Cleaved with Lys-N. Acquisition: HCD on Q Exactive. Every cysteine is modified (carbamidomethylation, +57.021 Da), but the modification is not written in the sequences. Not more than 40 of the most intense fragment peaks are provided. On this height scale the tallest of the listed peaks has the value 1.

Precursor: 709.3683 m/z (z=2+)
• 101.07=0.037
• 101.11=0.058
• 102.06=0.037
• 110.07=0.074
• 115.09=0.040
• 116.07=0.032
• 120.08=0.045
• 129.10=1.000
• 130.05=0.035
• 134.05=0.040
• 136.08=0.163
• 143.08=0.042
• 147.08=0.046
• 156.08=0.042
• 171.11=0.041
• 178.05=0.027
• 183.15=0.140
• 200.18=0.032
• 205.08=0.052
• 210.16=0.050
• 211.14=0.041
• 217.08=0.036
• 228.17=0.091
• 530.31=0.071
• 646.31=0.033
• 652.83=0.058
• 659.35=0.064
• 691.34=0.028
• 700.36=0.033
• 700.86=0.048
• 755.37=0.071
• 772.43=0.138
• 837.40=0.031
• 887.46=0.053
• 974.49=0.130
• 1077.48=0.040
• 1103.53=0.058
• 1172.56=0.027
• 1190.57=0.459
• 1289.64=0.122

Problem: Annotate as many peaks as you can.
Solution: Q immonium 101.07; a1 101.11; E immonium 102.06; a2 200.18; b2-H2O 210.16; b2-NH3 211.14; int(SE) 217.08; b2 228.17; y4 530.31; b6 646.31; y5 659.35; precursor-H2O 2+ 700.36; precursor-NH3 2+ 700.86; y6 772.43; y7 887.46; y8 974.49; y9 1103.53; y10-H2O 1172.56; y10 1190.57; y11 1289.64

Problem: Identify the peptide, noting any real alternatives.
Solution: KVSESDLENQRL, probability 0.99

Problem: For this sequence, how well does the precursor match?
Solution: Error +0.8 ppm vs. calculated m/z 709.3677.

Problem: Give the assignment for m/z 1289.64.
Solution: That peak, m/z 1289.64, is y11: the last 11 residues (VSESDLENQRL), charge 1+.

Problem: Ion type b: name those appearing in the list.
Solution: b2 and b6.

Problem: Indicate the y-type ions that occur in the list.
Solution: y4, y5, y6, y7, y8, y9, y10 and y11.